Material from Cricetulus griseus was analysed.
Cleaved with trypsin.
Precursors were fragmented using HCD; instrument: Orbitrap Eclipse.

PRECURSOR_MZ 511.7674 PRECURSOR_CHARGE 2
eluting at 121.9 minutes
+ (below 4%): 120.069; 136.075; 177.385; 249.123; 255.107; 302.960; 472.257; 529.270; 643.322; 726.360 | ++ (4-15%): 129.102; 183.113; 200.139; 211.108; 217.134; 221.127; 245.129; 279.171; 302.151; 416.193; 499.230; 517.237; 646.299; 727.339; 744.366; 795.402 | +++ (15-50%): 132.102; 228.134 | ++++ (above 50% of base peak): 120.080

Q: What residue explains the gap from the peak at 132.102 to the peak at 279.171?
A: Measured gap 147.069 versus residue mass 147.068: a match to phenylalanine (F).

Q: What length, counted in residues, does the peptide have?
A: 9 residues long.

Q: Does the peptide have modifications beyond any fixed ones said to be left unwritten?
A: No modifications to list.

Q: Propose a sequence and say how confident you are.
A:
1. LNPFGNTFL (99%)

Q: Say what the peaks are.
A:
y1: 132.102
y2: 279.171
y7: 795.402
b2: 228.134
b4: 472.257
b5: 529.270
b6: 643.322
b7: 744.366
b2-NH3: 211.108
b7-H2O: 726.360
b7-NH3: 727.339
a2: 200.139
int(PF-CO): 217.134
int(TF-CO): 221.127
int(PF): 245.129
int(TF): 249.123
int(PFG): 302.151
int(NPFG): 416.193
int(PFGNT): 517.237
immonium F: 120.080